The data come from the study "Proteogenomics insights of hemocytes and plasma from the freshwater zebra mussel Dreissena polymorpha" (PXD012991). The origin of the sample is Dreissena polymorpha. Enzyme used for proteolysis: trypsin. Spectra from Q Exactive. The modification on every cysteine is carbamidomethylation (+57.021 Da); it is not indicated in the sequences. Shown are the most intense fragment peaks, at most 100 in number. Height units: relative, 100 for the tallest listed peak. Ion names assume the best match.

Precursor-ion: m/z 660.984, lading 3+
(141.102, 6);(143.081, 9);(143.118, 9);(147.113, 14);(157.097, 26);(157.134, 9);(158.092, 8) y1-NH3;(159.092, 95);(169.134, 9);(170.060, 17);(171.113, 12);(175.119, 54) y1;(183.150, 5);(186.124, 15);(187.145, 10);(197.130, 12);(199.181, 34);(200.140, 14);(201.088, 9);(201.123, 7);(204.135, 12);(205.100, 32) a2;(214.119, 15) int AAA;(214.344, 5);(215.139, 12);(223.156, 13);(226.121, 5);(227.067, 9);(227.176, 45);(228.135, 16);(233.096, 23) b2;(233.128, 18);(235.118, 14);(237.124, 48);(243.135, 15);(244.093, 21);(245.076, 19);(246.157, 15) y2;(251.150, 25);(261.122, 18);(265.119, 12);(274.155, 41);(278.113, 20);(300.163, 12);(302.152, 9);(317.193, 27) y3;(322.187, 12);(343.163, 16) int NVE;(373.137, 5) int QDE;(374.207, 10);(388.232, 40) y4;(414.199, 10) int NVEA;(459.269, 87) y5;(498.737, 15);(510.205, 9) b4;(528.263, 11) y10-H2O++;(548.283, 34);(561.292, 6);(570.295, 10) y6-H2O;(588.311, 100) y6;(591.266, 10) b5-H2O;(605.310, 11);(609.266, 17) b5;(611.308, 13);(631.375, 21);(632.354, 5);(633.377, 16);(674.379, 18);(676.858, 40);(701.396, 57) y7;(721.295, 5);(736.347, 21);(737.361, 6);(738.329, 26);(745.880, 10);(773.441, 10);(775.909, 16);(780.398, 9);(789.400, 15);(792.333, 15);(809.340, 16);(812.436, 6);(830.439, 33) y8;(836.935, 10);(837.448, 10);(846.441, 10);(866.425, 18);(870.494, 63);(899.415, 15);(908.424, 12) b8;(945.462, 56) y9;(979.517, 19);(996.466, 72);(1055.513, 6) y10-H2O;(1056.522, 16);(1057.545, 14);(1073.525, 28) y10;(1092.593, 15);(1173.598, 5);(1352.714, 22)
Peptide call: TMYNVEAVQDELEAAAAR (confidence 99%)
Mods: none
Chemical formula: C83H133N23O31S
Intensity explained: 34%
Backbone bonds with an ion: 13 of 17
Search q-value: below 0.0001
Protein match: Ankyrin (DPMN_032705, A0A9D4RI74)
Position in protein: 589-606
Precursor neutral mass: 1979.930 Da
Residues the ladder does not order: T1-M2, Y3-N4, E6-V8
Probably co-isolated: LLVPYMMEAVR [z=2] - b2 227.176, y5 605.310, y6 736.347, y7 899.415, y8 996.466